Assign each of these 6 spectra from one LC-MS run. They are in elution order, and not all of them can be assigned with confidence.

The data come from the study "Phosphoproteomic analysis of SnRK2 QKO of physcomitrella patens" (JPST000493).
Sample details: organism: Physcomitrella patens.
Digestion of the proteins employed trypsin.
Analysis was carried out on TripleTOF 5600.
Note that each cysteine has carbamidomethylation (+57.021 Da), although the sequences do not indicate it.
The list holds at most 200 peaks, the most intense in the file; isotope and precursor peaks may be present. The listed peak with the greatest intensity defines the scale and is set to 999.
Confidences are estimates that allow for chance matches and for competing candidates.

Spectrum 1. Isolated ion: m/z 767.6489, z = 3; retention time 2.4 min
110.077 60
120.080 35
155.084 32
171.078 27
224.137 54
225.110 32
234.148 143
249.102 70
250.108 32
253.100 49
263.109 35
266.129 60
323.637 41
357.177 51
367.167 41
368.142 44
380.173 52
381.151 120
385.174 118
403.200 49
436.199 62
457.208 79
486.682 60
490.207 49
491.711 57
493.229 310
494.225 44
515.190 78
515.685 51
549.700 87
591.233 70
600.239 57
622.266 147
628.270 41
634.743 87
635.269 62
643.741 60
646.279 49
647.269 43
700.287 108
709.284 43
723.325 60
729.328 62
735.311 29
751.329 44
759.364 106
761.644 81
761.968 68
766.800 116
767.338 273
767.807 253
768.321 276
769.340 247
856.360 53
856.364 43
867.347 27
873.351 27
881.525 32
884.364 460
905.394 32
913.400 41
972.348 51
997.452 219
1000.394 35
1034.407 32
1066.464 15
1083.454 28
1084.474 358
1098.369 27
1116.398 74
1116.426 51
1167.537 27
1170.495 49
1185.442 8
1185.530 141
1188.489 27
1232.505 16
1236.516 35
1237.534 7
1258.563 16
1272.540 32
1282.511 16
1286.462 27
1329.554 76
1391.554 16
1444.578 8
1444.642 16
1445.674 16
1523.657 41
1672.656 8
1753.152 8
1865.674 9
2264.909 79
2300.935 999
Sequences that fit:
#1 HQHSSS[Phospho]LDGSTSLDFEGSDSK [0.45]
#2 HQHSS[Phospho]SLDGSTSLDFEGSDSK [0.45]
#3 HQHS[Phospho]SSLDGSTSLDFEGSDSK [0.10]
Positional isomers that this scan does not fully resolve.
Measured neutral mass: 2299.925 Da
Assigned peaks under the best match: {"234.15": "y2", "436.20": "y4", "493.23": "y5", "622.27": "y6", "769.34": "y7", "385.17": "y7++", "884.36": "y8", "997.45": "y9", "1084.47": "y10", "1185.53": "y11", "1272.54": "y12", "1329.55": "y13", "1444.58": "y14", "266.13": "b2", "490.21": "b4", "972.35": "b8", "486.68": "b8++", "515.19": "b9++", "1116.40": "b10", "709.28": "b13++", "1034.41": "b19++", "751.33": "y7-H2O", "867.35": "y8-NH3", "1066.46": "y10-H2O", "1167.54": "y11-H2O", "628.27": "y12-NH3++", "249.10": "b2-NH3", "646.28": "b6-H3PO4", "323.64": "b6-H3PO4++", "759.36": "b7-H3PO4", "380.17": "b7-H3PO4++", "549.70": "b10-H2O++", "600.24": "b11-H2O++", "1286.46": "b12-H2O", "643.74": "b12-H2O++", "700.29": "b13-H2O++", "761.64": "p-H2O+++", "761.97": "p-NH3+++", "2300.94": "p", "120.08": "Imm-F"}

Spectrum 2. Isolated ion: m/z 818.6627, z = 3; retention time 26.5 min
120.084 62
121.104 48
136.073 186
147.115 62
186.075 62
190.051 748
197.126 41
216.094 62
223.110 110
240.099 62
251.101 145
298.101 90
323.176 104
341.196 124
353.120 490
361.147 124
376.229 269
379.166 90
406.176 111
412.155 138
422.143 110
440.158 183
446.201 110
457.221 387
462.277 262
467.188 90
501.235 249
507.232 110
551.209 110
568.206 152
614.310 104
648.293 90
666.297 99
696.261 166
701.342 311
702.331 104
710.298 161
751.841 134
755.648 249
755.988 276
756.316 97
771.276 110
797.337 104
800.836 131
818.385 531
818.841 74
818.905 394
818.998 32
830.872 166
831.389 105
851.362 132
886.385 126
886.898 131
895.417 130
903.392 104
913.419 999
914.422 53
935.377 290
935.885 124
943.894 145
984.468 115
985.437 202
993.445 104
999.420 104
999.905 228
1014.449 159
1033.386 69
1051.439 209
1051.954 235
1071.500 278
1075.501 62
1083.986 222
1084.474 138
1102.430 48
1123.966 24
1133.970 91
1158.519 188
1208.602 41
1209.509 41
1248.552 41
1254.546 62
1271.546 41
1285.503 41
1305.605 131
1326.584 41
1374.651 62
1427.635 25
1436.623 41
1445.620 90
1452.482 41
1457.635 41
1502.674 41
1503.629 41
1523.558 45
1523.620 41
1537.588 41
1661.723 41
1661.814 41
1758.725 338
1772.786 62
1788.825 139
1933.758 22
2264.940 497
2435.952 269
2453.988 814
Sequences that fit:
#1 [Acetyl]-M[Oxidation]YSQQGTGAS[Phospho]FSSAPDSICHGK [0.98]
Monoisotopic mass: 2452.9665 Da
Measured neutral mass: 2452.966 Da
Assigned peaks: {"147.12": "y1", "341.20": "y3", "501.24": "y4", "614.31": "y5", "701.34": "y6", "913.42": "y8", "457.22": "y8++", "984.47": "y9", "1071.50": "y10", "1158.52": "y11", "1305.61": "y12", "800.84": "y15++", "851.36": "y16++", "1758.73": "y17", "943.89": "y18++", "1051.44": "y20++", "2264.94": "y21", "755.65": "y21+++", "190.05": "b1", "353.12": "b2", "440.16": "b3", "568.21": "b4", "696.26": "b5", "895.42": "y8-H2O", "1445.62": "y14-H3PO4", "1502.67": "y15-H3PO4", "751.84": "y15-H3PO4++", "830.87": "y17-H3PO4++", "1788.83": "y18-H3PO4", "935.38": "y18-NH3++", "999.42": "y19-NH3++", "1083.99": "y21-H3PO4++", "1123.97": "y21-H2O++", "422.14": "b3-H2O", "1285.50": "b12-H3PO4", "1523.56": "b14-H2O", "412.16": "a3", "797.34": "p-CH4SO+++", "2453.99": "p", "298.10": "int CH", "379.17": "int YSQ", "710.30": "int PDSICH", "120.08": "Imm-F", "136.07": "Imm-Y", "755.99": "y21+++ iso1", "914.42": "y8 iso1", "935.89": "y18-NH3++ iso1"}

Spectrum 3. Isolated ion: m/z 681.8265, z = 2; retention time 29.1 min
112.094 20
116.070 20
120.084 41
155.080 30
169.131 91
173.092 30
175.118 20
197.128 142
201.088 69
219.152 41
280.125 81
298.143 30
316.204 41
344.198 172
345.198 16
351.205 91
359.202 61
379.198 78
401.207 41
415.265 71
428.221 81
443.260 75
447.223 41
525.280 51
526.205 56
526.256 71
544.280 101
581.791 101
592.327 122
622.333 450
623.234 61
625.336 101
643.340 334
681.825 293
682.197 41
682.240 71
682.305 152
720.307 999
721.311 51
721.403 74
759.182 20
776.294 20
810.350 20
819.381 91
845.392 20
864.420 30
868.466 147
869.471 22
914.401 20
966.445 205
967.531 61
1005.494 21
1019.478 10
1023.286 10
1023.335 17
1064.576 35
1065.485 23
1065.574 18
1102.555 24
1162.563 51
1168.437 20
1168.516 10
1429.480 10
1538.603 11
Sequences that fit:
#1 EAPVFVPPS[Phospho]PSR [0.98]
Monoisotopic mass: 1361.6381 Da
Measured neutral mass: 1361.638 Da
Assigned peaks: {"175.12": "y1", "359.20": "y3", "526.21": "y4", "720.31": "y6", "819.38": "y7", "966.45": "y8", "1162.56": "y10", "581.79": "y10++", "201.09": "b2", "298.14": "b3", "544.28": "b5", "643.34": "b6", "428.22": "y4-H3PO4", "525.28": "y5-H3PO4", "622.33": "y6-H3PO4", "721.40": "y7-H3PO4", "868.47": "y8-H3PO4", "967.53": "y9-H3PO4", "1064.58": "y10-H3PO4", "280.13": "b3-H2O", "379.20": "b4-H2O", "526.26": "b5-H2O", "625.34": "b6-H2O", "173.09": "a2", "681.83": "p++", "197.13": "int PV", "344.20": "int PVF", "120.08": "Imm-F", "345.20": "int PVF iso1", "721.31": "y6 iso1", "869.47": "y8-H3PO4 iso1", "1065.57": "y10-H3PO4 iso1"}

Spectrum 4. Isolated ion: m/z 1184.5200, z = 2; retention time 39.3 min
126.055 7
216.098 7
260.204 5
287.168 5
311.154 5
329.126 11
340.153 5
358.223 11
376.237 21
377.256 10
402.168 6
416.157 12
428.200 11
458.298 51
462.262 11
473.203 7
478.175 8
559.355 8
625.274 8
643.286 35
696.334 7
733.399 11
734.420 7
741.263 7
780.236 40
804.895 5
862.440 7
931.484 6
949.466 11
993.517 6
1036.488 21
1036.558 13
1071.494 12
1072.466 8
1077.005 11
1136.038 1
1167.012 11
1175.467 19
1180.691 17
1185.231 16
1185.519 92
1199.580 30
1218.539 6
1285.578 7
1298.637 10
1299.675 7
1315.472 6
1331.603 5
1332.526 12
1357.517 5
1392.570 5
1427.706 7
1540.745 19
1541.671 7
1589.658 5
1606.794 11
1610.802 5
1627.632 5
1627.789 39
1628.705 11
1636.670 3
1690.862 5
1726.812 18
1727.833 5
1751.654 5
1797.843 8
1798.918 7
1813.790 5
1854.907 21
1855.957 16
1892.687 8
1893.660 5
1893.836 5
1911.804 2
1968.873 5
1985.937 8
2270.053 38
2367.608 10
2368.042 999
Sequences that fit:
#1 S[Phospho]QSMGAVSNQVYSSESSTPTLK [0.65]
#2 SQS[Phospho]MGAVSNQVYSSESSTPTLK [0.25]
Positional isomers that this scan does not fully resolve.
Measured neutral mass: 2367.025 Da
Assigned peaks under the best match: {"458.30": "y4", "733.40": "y7", "862.44": "y8", "949.47": "y9", "1199.58": "y11", "1298.64": "y12", "1540.75": "y14", "1627.79": "y15", "1726.81": "y16", "1854.91": "y18", "1985.94": "y19", "741.26": "b7", "1332.53": "b12", "931.48": "y9-H2O", "416.16": "b4-H3PO4", "643.29": "b7-H3PO4", "1071.49": "b11-H3PO4", "2368.04": "p"}

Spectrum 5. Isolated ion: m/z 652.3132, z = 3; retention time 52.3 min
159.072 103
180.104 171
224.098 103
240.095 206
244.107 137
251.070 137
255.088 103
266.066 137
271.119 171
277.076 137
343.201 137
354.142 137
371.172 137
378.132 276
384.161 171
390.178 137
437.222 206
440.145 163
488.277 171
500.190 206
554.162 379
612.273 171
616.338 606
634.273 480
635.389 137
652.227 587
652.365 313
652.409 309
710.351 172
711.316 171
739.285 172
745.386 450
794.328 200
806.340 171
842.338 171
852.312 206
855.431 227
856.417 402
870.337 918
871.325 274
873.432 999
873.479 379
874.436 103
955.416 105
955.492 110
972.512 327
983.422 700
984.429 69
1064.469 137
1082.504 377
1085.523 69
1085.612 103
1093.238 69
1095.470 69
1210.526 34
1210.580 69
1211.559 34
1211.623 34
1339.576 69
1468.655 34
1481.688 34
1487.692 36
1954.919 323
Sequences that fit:
#1 LM[Oxidation]EYGEMLVQEQQNVK [0.85]
#2 LMEYGEM[Oxidation]LVQEQQNVK [0.05]
Positional isomers that this scan does not fully resolve.
Monoisotopic mass: 1953.9176 Da
Measured neutral mass: 1953.918 Da
Assigned peaks under the best match: {"488.28": "y4", "616.34": "y5", "745.39": "y6", "873.43": "y7", "437.22": "y7++", "972.51": "y8", "1085.61": "y9", "739.29": "b6", "870.34": "b7", "983.42": "b8", "1082.50": "b9", "1210.53": "b10", "1339.58": "b11", "343.20": "y3-NH3", "855.43": "y7-H2O", "856.42": "y7-NH3", "955.49": "y8-NH3", "806.34": "b7-CH4SO", "852.31": "b7-H2O", "1064.47": "b9-H2O", "842.34": "a7", "955.42": "a8", "1954.92": "p", "440.15": "int M[Oxidation]EY", "874.44": "y7 iso1", "984.43": "b8 iso1"}

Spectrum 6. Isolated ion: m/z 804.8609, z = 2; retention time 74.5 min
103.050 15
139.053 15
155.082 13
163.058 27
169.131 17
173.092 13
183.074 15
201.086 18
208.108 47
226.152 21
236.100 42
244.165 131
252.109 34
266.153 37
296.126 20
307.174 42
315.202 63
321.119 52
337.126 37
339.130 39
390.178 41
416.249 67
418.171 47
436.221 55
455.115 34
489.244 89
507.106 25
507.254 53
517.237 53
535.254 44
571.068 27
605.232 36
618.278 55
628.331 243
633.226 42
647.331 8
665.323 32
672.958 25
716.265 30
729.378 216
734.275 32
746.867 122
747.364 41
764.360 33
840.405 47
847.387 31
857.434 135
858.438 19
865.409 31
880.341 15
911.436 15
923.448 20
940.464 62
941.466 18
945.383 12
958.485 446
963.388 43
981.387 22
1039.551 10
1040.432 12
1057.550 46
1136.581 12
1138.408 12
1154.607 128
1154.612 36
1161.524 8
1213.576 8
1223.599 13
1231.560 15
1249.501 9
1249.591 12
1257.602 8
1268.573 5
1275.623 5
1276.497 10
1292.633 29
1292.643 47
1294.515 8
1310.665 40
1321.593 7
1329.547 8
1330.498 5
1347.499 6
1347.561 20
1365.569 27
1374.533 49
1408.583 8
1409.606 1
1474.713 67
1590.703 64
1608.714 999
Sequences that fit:
#1 EASS[Phospho]PVTQTPDTAPK [0.75]
#2 EAS[Phospho]SPVTQTPDTAPK [0.20]
Positional isomers that this scan does not fully resolve.
Measured neutral mass: 1607.707 Da
Assigned peaks under the best match: {"244.17": "y2", "315.20": "y3", "416.25": "y4", "628.33": "y6", "729.38": "y7", "857.43": "y8", "958.49": "y9", "1057.55": "y10", "1154.61": "y11", "1321.59": "y12", "201.09": "b2", "455.12": "b4", "880.34": "b8", "981.39": "b9", "1294.52": "b12", "1365.57": "b13", "226.15": "y2-H2O", "840.41": "y8-NH3", "940.46": "y9-H2O", "1039.55": "y10-H2O", "1136.58": "y11-H2O", "1310.67": "y13-H3PO4", "183.07": "b2-H2O", "633.23": "b6-H2O", "734.28": "b7-H2O", "963.39": "b9-H2O", "1276.50": "b12-H2O", "1347.56": "b13-H2O", "173.09": "a2", "1608.71": "p", "858.44": "y8 iso1", "941.47": "y9-H2O iso1"}